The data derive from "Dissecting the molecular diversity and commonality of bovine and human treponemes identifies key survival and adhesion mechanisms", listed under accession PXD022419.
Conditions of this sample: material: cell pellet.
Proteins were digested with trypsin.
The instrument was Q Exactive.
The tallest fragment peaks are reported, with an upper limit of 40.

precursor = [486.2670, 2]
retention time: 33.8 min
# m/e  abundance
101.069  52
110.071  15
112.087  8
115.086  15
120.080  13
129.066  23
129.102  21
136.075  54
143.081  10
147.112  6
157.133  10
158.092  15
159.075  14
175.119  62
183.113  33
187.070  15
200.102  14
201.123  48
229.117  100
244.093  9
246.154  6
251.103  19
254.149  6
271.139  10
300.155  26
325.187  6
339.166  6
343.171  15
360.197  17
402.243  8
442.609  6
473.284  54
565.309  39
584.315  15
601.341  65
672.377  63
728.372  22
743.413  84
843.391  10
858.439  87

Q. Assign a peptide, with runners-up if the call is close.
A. LDAAQLNAR, almost certain

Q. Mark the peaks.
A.
imm. Q: 101.069
imm. R-NH3: 112.087
AA-CO internal: 115.086
AA internal: 143.081
y(1)-NH3: 158.092
DA-CO internal: 159.075
y(1): 175.119
DA internal: 187.070
AQ internal: 200.102
a(2): 201.123
b(2): 229.117
y(2): 246.154
AAQ internal: 271.139
b(3): 300.155
y(3)-NH3: 343.171
y(3): 360.197
y(4): 473.284
y(5)-NH3: 584.315
y(5): 601.341
y(6): 672.377
y(7): 743.413
y(8): 858.439
Likely interfering peptide: GADYYQVR [z=2] - b(2) 129.066, b(3) 244.093, y(3) 402.243, y(4) 565.309, y(5) 728.372, y(6) 843.391